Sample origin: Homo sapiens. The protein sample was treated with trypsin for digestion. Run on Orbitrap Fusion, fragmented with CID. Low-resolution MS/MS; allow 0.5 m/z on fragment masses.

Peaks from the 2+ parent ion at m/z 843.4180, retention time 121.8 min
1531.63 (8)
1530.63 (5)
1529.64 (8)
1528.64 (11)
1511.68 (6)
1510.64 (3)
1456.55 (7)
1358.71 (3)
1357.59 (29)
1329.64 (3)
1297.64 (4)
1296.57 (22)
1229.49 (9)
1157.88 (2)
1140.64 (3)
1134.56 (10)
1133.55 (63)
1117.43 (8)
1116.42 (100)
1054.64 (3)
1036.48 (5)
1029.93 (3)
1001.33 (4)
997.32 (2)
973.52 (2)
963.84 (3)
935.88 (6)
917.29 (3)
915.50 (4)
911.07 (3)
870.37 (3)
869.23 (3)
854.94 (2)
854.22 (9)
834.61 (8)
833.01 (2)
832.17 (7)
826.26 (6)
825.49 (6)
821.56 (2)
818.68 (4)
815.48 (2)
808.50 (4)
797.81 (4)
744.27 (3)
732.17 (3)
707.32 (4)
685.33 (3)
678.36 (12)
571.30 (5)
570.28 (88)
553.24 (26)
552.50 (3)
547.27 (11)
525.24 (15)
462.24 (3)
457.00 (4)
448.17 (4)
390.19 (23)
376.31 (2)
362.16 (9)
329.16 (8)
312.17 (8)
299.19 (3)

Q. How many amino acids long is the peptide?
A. It contains 12 residues.

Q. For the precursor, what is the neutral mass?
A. Neutral mass = 2 × (m/z − 1.00728) = 1684.821 Da.

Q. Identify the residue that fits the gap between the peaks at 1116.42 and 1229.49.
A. Subtraction gives 113.07, which matches the residue mass of leucine or isoleucine (L/I) (113.08).

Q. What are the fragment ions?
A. y3 +PGR = 329.16 | y5 +LQ = 570.28 | y6 +D = 685.33 | y9 +GFF = 1036.48 | y10 +P = 1133.55 | y11 +Y = 1296.57 | b1 +[TMT6plex]-C[Carbamidomethyl] = 390.19 | b2 +Y = 553.24 | b4 +PG = 707.32 | b5 +F = 854.22 | b6 +F = 1001.33 | b7 +D = 1116.42 | b8 +L = 1229.49 | b9 +Q = 1357.59 | b11 +PG = 1511.68 | y3-NH3 = 312.17 | a1 = 362.16 | a2 = 525.24 | a6 = 973.52 | a9 = 1329.64 | precursor-H2O²⁺ = 834.61 | y5 iso1 = 571.30 | b7 iso1 = 1117.43 | y10 iso1 = 1134.56 | y11 iso1 = 1297.64 | b9 iso1 = 1358.71

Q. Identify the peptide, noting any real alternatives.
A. [TMT6plex]-C[Carbamidomethyl]YPGFFDLQPGR (99%)

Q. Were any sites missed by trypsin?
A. No.

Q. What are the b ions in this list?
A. b1, b2, b4, b5, b6, b7, b8, b9 and b11.

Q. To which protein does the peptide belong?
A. Laminin subunit gamma-3 (LAMC3, Q9Y6N6), residues 901 to 912.